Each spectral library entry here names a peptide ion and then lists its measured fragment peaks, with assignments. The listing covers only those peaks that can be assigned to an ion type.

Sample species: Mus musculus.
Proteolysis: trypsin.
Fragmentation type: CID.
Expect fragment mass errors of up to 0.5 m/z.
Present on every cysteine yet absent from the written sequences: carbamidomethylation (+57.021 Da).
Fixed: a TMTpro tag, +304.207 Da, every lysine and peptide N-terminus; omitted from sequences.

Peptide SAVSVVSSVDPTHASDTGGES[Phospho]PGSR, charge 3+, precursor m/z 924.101
416.22 344 y4
417.15 89 y4 M+1
562.23 115 b3
620.36 142 y13-H3PO4(2+)
649.31 92 b4
719.62 654 y14(2+)
748.40 170 b5
749.49 94 b5 M+1
768.51 500 y15(2+)
812.62 124 b14-H2O(2+)
821.94 255 b14(2+)
826.26 245 y8
829.36 313 y9-H3PO4
830.40 118 y9-H3PO4 M+1
847.54 194 b6
865.43 135 b15(2+)
875.50 999 y17(2+)
1102.47 176 y12-H3PO4
1120.49 244 b9
1129.44 805 y11
1235.63 576 b10
1236.65 533 b10 M+1
1438.61 125 y14
Estimated probability: 0.98

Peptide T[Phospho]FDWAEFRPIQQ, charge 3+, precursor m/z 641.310
459.48 79 y7(2+)
485.25 230 y4
567.76 127 b6(2+)
592.64 300 b7-H3PO4(2+)
623.32 578 y5-H2O
788.33 148 y6
789.38 84 y6 M+1
824.57 463 b10(2+)
888.62 999 b11(2+)
917.42 89 y7
Estimated probability: 0.90

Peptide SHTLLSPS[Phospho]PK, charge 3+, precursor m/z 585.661
309.38 76 y3-H3PO4(2+)
315.76 100 b3(2+)
372.32 194 b4(2+)
406.86 999 y4(2+)
428.71 239 b5(2+)
450.15 220 y5(2+)
451.21 523 y1
452.36 95 y1 M+1
457.69 133 y6-H3PO4(2+)
463.34 534 b6-H2O(2+)
472.50 563 b6(2+)
506.99 68 y6(2+)
548.28 249 y2
563.50 68 y7(2+)
565.00 119 y8-H3PO4(2+)
579.68 374 precursor-H2O(3+)
595.25 74 b8-H2O(2+)
653.00 276 b9(2+)
714.33 176 y4-H3PO4
801.50 68 y5-H3PO4
812.39 185 y4
856.48 161 b5
925.44 107 b6-H2O
943.49 485 b6
944.54 138 b6 M+1
Estimated probability: 0.99

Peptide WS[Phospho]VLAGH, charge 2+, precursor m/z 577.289
156.01 119 y1
213.18 269 y2
284.13 210 y3
397.29 116 y4
491.31 144 b1
565.45 466 y6-H3PO4
568.45 703 precursor-H2O(2+)
659.36 218 b3-H3PO4
772.42 351 b4-H3PO4
843.52 497 b5-H3PO4
870.42 165 b4
900.51 999 b6-H3PO4
901.61 136 b6-H3PO4 M+1
941.50 203 b5
Estimated probability: 0.99

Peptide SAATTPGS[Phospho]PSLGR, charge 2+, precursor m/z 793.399
345.25 39 y3
392.26 99 b1
463.30 116 b2
511.37 44 y5-H2O
529.31 999 y5
530.21 126 y5 M+1
534.28 204 b3
635.33 161 b4
678.26 71 y6-H2O
708.52 48 a5
736.38 244 b5
752.40 258 y8-H3PO4
784.37 699 precursor-H2O(2+)
850.31 209 y8
853.37 89 y9-H3PO4
954.39 119 y10-H3PO4
959.45 902 b8-H3PO4
960.46 109 b8-H3PO4 M+1
1025.50 90 y11-H3PO4
1096.50 90 y12-H3PO4
1326.56 70 a11
1336.66 47 b11-H2O
Estimated probability: 0.98